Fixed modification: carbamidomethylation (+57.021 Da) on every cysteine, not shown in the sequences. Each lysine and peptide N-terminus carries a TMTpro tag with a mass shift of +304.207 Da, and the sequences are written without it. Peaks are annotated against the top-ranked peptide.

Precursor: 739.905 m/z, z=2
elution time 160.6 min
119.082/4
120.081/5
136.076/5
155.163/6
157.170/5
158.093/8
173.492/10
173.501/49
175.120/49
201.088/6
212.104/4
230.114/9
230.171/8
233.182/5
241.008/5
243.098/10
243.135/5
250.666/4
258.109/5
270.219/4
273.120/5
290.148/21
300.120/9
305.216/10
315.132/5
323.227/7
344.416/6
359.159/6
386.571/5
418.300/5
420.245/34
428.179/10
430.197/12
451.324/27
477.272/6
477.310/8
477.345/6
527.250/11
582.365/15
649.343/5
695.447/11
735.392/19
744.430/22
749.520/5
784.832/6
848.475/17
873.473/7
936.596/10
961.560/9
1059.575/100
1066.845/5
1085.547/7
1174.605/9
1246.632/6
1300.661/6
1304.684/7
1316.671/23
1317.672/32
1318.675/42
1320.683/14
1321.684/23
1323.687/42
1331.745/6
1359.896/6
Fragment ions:
175.120 y1+ +R
290.148 y2+ +D
744.430 y6+
873.473 y7+ +E
1059.575 y9+ +SV
420.245 b1+ +N[Deamidated]
735.392 b4+ +SVE
848.475 b5+ +L
961.560 b6+ +L
158.093 y1-NH3+
273.120 y2-NH3+
305.216 cleaved tag
Ranking:
  N[Deamidated]SVELLVEDR (prob. 99%)
Mods: deamidation on N1
Calculated monoisotopic mass: 1477.7949 Da
Explained intensity: 35%
Bonds covered: 7 of 9
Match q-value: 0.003
From protein: Filamin-B (Flnb, Q80X90)
Position in protein: 400-409
Protein's organism: Mus musculus
Observed mass: 1477.795 Da
Order not shown by the fragments: S2-V3, V7-E8

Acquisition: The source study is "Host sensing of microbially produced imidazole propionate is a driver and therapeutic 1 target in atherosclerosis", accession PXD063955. Sample organism: Mus musculus. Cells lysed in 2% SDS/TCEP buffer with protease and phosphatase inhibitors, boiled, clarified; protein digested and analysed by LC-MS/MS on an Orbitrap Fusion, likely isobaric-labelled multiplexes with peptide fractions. The peptides result from digestion with trypsin. Acquisition details: instrument Orbitrap Fusion, fragmentation HCD.